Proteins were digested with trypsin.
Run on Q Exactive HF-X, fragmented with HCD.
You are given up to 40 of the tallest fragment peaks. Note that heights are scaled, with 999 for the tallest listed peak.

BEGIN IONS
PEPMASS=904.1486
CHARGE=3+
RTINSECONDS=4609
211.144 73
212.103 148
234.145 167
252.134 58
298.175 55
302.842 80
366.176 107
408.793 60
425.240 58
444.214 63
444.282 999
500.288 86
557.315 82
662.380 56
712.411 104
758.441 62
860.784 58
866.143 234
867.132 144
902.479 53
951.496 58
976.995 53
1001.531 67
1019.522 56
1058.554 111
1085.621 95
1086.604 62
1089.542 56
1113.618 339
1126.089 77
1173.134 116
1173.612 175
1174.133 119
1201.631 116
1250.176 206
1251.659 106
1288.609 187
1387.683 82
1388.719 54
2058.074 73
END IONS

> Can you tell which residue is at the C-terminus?
Lysine, K.

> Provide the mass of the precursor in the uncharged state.
2709.424 Da; that is (m/z − 1.00728) times 3.

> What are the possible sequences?
GGPPGPPINRGLPLVDDGGWNTVPISK
Chance of being right: 99%

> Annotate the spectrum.
234.145 (y2 +SK), 444.282 (y4 +PI), 758.441 (y7 +NTV), 1001.531 (y9 +GW), 1058.554 (y10 +G), 1173.612 (y11 +D), 1288.609 (y12 +D), 1387.683 (y13 +V), 1019.522 (y19 2+), 1173.134 (y22 2+ +PPI), 1201.631 (y23 2+ +G), 1250.176 (y24 2+ +P), 212.103 (b3 +GGP), 366.176 (b5 +PG), 1113.618 (b12), 557.315 (b12 2+), 662.380 (b14 2+ +PL), 976.995 (b20 2+), 1085.621 (a12), 211.144 (internal PI), 252.134 (internal GPP), 298.175 (internal TVP), 425.240 (internal PLVD)

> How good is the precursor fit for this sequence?
The expected m/z is 904.1486, making the error 0.0 ppm.

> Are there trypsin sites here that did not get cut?
After R10; 1 in total.